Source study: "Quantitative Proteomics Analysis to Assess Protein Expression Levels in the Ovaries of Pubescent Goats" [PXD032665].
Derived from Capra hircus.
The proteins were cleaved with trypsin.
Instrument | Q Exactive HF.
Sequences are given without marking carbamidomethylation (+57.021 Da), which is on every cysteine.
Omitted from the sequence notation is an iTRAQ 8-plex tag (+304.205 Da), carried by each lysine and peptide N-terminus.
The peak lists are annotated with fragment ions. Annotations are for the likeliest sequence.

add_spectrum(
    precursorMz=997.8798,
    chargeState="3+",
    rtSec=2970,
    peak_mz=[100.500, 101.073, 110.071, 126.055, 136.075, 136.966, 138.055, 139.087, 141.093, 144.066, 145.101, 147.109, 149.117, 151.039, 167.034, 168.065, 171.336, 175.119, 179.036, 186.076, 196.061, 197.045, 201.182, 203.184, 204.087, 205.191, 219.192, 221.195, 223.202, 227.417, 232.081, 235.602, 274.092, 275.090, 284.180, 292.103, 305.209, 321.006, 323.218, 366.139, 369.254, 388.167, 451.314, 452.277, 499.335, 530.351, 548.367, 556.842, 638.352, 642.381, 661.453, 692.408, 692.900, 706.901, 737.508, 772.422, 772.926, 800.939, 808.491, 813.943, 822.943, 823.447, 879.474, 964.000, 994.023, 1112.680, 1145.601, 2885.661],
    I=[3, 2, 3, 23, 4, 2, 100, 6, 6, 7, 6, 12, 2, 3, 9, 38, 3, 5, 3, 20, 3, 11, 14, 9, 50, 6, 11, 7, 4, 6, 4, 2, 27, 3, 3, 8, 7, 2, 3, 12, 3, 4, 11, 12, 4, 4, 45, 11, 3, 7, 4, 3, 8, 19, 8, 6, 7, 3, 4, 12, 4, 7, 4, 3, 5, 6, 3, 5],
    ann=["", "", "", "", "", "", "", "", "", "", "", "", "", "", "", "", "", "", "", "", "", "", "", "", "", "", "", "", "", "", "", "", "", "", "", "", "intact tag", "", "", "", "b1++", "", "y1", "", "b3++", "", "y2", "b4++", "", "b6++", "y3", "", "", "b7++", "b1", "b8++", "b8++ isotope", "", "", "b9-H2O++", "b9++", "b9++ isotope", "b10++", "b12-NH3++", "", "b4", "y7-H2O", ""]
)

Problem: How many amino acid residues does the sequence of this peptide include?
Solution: Residues: 18.

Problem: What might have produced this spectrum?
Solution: KFLDGNEMTLADCNLLPK (prob. 99%)

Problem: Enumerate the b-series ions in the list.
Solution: b1, b3, b4, b6, b7, b8, b9 and b10.

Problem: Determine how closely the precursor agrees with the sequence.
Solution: Computed m/z 997.8852, giving -5.4 ppm error.

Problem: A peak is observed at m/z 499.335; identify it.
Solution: m/z 499.335 is labelled b3++, which refers to the first 3 residues (KFL), charge 2+.